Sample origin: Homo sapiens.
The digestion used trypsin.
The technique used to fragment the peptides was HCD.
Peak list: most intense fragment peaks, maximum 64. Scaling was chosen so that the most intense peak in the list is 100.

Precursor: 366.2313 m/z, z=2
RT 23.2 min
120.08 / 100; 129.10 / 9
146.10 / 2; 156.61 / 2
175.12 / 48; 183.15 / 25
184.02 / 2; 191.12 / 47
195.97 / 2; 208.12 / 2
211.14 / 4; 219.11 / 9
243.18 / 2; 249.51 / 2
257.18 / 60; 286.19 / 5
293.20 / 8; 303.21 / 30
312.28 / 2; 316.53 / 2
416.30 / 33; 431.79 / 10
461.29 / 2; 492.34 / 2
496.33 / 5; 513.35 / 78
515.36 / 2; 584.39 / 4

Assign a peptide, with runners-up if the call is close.
FAPIKR (99%)

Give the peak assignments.
immonium F 120.08; y1 175.12; internal PI-CO 183.15; a2 191.12; internal PI 211.14; b2 219.11; y4(2+) 257.18; y2-NH3 286.19; y2 303.21; y3 416.30; y4-NH3 496.33; y4 513.35; y5 584.39

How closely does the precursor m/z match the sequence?
m/z calculated: 366.2318. Resulting error: -1.3 ppm.

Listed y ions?
y1, y2, y3, y4 and y5.

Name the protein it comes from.
Tryptophan--tRNA ligase, mitochondrial (WARS2, Q9UGM6), residues 314 to 319.

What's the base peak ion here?
m/z 120.08 is identified as immonium F, representing the immonium ion of phenylalanine.